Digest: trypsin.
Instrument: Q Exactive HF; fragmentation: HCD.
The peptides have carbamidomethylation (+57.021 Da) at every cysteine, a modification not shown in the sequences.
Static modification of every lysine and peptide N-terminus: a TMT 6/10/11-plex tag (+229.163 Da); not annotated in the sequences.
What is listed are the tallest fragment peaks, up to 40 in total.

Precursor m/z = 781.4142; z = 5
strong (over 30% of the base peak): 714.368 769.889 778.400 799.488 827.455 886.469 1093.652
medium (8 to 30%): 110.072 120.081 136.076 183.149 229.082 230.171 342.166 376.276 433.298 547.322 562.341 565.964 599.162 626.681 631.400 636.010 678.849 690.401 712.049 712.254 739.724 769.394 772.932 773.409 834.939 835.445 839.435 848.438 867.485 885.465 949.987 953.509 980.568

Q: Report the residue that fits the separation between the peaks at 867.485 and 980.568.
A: The distance between the peaks is 113.083, which fits the residue mass of leucine or isoleucine (L/I), 113.084.

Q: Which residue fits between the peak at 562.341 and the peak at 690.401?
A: Gap 128.060: glutamine (Q), residue mass 128.059.

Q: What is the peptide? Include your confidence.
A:
1. VDLFYLHAPDHGTPIVETLQACQQLHQEGK	99%

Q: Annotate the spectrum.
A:
110.07 imm(H)
120.08 imm(F)
136.08 imm(Y)
230.17 intact tag
376.28 y1
433.30 y2
562.34 y3
565.96 b13^3
636.01 b15^3
678.85 y9^2
690.40 y4
712.05 b17^3
714.37 y10^2
769.89 y11-17^2
778.40 y11^2
827.46 y5
834.94 y12^2
835.45 y12^2 M+1
839.44 b13-18^2
848.44 b13^2
867.49 b5
885.47 y13^2
949.99 y14^2
953.51 b15^2
980.57 b6

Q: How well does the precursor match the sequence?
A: Calculated m/z: 781.4111; error: +4.0 ppm.

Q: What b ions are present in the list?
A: b5, b6, b13, b15 and b17.

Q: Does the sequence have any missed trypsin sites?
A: There are none.

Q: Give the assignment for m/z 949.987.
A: m/z 949.987 = y14^2; the last 14 residues (ETLQACQQLHQEGK), charge 2+.